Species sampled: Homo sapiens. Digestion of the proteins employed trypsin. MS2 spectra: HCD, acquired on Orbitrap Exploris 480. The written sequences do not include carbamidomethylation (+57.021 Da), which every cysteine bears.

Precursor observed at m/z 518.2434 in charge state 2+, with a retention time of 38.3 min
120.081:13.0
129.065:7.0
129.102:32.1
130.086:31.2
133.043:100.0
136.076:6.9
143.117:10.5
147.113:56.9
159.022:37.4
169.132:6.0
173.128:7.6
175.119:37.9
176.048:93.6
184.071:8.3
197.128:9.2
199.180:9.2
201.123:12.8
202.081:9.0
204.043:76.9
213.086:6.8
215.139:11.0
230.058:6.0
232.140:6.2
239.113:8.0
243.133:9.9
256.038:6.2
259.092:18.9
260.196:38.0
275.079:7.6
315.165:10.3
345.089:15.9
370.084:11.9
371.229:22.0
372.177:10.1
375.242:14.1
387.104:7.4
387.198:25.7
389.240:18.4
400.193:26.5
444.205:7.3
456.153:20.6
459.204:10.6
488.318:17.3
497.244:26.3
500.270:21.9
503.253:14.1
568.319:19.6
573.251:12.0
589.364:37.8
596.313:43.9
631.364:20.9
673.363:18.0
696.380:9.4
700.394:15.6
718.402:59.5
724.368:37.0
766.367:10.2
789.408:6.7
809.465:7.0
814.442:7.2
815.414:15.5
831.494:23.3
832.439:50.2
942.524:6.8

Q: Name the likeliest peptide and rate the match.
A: (+43.01)-CNSLEEIK, 0.90

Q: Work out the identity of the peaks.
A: {"y1-H2O": 129.102, "y1-NH3": 130.086, "imm. C(cam)": 133.043, "y1": 147.113, "a1": 176.048, "b1": 204.043, "y2": 260.196, "int(NSL)": 315.165, "y3-H2O": 371.229, "int(LEE)": 372.177, "b3-H2O": 387.104, "y3": 389.240, "int(NSLE)": 444.205, "int(SLEE)": 459.204, "y4-H2O": 500.270, "y5": 631.364, "y6-H2O": 700.394, "y6": 718.402, "y7-NH3": 815.414, "y7": 832.439}

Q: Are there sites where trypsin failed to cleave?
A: No site was missed.

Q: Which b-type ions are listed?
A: b1.

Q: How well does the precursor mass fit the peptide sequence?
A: m/z calculated: 518.2424. Resulting error: +1.9 ppm.

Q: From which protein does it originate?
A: Spectrin alpha chain, non-erythrocytic 1 (SPTAN1, Q13813), residues 2120 to 2127.